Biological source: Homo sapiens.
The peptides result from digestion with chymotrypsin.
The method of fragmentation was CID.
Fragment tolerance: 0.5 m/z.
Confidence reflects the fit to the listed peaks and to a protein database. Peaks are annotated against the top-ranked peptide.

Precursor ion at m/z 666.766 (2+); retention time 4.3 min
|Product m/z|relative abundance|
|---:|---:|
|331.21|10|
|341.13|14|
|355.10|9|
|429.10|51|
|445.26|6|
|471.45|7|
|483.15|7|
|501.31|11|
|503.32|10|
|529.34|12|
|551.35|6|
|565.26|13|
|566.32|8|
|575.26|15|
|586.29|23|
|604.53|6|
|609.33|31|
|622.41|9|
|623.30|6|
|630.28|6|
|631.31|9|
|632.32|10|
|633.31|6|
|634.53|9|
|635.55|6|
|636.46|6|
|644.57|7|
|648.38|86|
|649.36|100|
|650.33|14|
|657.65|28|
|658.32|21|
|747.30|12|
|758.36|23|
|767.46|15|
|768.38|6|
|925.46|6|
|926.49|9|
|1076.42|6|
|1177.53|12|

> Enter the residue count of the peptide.
The peptide has 13 residues.

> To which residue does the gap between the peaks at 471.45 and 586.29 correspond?
Here the gap is 114.84, a match for aspartate (D) with its residue mass of 115.03.

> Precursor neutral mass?
With 1.00728 as the proton mass, (m/z − 1.00728) × 2 = 1331.517 Da.

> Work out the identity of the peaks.
575.26 -> y5 | 747.30 -> y7 +GD | 609.33 -> y12++ | 471.45 -> b5 | 586.29 -> b6 +D | 758.36 -> b8 +GD | 1076.42 -> b11 +C[Carbamidomethyl]GT | 1177.53 -> b12 +T | 341.13 -> y3-NH3 | 657.65 -> precursor-H2O++

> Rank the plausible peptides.
DRAAGDGDC[Carbamidomethyl]GTTH, 0.99